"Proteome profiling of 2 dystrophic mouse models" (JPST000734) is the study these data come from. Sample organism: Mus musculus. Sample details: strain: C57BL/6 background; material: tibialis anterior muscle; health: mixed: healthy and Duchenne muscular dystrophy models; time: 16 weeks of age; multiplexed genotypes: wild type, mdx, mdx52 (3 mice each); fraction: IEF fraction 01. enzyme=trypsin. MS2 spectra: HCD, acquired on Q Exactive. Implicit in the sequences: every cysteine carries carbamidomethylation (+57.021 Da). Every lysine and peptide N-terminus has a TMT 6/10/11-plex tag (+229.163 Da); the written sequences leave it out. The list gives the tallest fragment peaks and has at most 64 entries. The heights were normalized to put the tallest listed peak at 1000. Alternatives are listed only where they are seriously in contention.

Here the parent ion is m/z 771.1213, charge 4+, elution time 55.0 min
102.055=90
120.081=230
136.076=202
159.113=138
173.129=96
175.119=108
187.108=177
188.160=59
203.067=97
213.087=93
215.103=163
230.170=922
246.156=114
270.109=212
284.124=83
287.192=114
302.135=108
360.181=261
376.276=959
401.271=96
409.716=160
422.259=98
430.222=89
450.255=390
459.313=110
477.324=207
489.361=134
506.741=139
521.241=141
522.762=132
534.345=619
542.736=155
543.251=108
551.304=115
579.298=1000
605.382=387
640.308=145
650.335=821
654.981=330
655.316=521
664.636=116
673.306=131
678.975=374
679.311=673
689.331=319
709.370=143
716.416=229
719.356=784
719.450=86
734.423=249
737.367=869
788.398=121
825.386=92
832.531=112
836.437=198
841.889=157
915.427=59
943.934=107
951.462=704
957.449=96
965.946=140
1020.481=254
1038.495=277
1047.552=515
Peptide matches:
1. GYEASVDSLTFGAVTGPDPSEEAGTK, carrying a calcium ion in place of two protons (+37.947 Da) at an undetermined site - probable
Organism: Mus musculus
Precursor neutral mass: 3080.456 Da
Matched peaks:
579.298,b3
376.276,y1
230.170,whole tag
737.367,b5
650.335,b4
719.356,b5-H2O
951.462,b7
534.345,y3
450.255,b2
605.382,y4
1038.495,b8
1020.481,b8-H2O
734.423,y5
120.081,immonium F
716.416,y5-H2O
270.109,internal GPD
477.324,y2
136.076,immonium Y
836.437,b6
187.108,internal SV
215.103,internal VD
841.889,y15 2+
709.370,a5
965.946,y17 2+
159.113,internal SV-CO
551.304,a3
287.192,b1
459.313,y2-H2O
543.251,y8 2+
302.135,internal SVD
422.259,a2
203.067,internal DS
213.087,internal PD
102.055,immonium E
284.124,internal SVD-H2O
915.427,y16 2+